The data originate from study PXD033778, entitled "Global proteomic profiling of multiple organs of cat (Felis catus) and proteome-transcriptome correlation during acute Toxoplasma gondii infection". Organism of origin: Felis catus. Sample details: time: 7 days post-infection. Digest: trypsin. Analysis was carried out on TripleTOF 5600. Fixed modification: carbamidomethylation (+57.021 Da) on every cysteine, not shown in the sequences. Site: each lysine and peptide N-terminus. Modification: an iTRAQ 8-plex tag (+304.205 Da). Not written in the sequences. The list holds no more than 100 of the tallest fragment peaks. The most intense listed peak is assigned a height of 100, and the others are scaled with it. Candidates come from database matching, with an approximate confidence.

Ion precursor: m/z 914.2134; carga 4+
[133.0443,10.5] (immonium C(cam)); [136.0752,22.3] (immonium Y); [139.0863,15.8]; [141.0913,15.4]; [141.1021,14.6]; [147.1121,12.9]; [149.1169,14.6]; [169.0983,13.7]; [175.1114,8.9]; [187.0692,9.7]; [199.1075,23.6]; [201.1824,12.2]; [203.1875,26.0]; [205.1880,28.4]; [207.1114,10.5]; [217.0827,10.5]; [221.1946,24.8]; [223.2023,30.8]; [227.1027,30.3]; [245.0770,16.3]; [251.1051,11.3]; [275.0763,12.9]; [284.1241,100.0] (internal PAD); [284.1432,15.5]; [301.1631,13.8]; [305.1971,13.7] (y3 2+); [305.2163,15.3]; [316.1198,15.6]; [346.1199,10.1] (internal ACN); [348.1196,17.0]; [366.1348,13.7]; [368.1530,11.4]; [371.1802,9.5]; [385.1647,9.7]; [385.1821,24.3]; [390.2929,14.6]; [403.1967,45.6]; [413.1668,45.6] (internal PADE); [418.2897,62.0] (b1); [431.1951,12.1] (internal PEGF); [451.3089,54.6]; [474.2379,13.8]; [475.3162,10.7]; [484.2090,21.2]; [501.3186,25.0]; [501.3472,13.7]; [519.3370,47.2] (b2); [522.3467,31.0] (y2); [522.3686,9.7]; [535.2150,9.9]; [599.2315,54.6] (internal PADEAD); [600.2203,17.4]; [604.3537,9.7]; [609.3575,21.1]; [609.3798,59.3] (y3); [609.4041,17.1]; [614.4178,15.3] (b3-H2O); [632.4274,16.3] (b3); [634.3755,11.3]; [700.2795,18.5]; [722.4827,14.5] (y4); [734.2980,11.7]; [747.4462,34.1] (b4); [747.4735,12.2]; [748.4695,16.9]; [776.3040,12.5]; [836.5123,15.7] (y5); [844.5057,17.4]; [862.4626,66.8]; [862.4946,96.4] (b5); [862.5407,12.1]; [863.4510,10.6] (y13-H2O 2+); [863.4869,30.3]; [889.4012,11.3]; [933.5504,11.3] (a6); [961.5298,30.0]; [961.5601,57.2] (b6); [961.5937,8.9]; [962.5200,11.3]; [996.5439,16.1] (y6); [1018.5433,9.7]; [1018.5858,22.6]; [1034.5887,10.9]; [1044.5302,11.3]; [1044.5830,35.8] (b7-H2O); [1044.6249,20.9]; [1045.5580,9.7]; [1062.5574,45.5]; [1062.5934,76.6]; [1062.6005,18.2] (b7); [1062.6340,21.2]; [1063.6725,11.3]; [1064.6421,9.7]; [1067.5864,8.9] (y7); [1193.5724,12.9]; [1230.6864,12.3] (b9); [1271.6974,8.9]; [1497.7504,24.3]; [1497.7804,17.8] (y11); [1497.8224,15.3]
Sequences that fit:
1. LTIDDVTPADEADYSFVPEGFACNLSAK [0.99]
Explained intensity: 39% | Cleavages seen: 15 of 27 | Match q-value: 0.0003 | Protein: Myosin binding protein C3 (MYBPC3, A0ABI7YZK1) | Protein positions: 599-626 | Measured neutral mass: 3652.824 Da